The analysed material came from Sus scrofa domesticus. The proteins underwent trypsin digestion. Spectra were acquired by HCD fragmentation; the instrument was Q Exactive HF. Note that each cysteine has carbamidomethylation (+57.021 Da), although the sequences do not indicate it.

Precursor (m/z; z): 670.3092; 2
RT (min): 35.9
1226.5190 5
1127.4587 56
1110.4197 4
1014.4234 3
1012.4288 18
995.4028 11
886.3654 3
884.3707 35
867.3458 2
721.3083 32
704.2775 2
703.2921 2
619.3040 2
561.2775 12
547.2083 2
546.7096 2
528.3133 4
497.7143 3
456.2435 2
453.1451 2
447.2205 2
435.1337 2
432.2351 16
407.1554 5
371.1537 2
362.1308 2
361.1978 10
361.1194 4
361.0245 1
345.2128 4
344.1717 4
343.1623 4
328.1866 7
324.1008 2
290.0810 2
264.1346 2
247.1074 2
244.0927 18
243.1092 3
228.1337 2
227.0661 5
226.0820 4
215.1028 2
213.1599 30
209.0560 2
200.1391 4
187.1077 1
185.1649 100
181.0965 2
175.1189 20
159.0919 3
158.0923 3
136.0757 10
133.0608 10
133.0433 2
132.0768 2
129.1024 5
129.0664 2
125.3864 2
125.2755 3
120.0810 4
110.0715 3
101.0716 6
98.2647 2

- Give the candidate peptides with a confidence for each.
  LVDQYCEAWR
Match confidence: high, 99%
Also possible: n/a

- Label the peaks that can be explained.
  101.07 imm Q, 133.04 imm C(cam), 136.08 imm Y, 158.09 y1-NH3, 159.09 imm W, 175.12 y1, 185.16 a2, 187.11 internal VD-CO, 213.16 b2, 215.10 internal VD, 244.09 internal DQ, 290.08 internal CE, 324.10 internal YC, 328.19 b3, 343.16 internal VDQ, 344.17 y2-NH3, 361.12 internal CEA, 361.20 y2, 407.16 internal DQY, 432.24 y3, 435.13 internal YCE-H2O, 453.15 internal YCE, 456.24 b4, 497.71 y7-H2O²⁺, 561.28 y4, 619.30 b5, 703.29 y5-H2O, 704.28 y5-NH3, 721.31 y5, 867.35 y6-NH3, 884.37 y6, 995.40 y7-NH3, 1012.43 y7, 1110.42 y8-NH3, 1127.46 y8, 1226.52 y9

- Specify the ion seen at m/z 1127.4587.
  m/z 1127.4587 is y8: the last 8 residues (DQYCEAWR), charge 1+.

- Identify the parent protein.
  Collagen alpha-1(XV) chain (A0A480QLU3), residues 1312 to 1321; the same sequence is also encoded elsewhere (other genes: 69).

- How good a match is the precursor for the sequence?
  The calculated m/z equals 670.3086; accordingly, the error equals +0.9 ppm.